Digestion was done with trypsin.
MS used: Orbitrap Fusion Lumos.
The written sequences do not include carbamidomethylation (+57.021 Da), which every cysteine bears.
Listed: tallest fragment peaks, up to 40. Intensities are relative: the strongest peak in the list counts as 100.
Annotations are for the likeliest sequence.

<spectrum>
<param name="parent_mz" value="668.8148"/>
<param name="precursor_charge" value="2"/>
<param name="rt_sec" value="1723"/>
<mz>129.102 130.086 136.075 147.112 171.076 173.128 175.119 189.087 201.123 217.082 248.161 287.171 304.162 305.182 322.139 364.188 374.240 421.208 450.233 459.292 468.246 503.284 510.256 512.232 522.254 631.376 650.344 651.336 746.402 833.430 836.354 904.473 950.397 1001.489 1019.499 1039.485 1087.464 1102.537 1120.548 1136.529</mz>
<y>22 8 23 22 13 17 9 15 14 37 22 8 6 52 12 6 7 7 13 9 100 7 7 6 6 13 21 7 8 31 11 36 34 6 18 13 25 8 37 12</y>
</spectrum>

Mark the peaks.
129.10 = y1-H2O | 130.09 = y1-NH3 | 147.11 = y1 | 189.09 = a2 | 217.08 = b2 | 374.24 = y3 | 503.28 = y4 | 510.26 = y9^2+ | 631.38 = y5 | 746.40 = y6 | 833.43 = y7 | 904.47 = y8 | 1001.49 = y9-H2O | 1019.50 = y9 | 1102.54 = y10-H2O | 1120.55 = y10

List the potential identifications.
TDTDASDKENLK
Match probability: 99%

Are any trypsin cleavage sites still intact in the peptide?
1 in total, after K8.

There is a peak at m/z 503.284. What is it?
m/z: 503.284 | Ion: y4 | Description: the last 4 residues (ENLK), charge 1+

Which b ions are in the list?
b2.

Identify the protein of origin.
Cystatin domain-containing protein (g.24087, A0A1B6F5A4, Cuerna arida), residues 25 to 36; the same sequence is also encoded elsewhere (other genes: 1).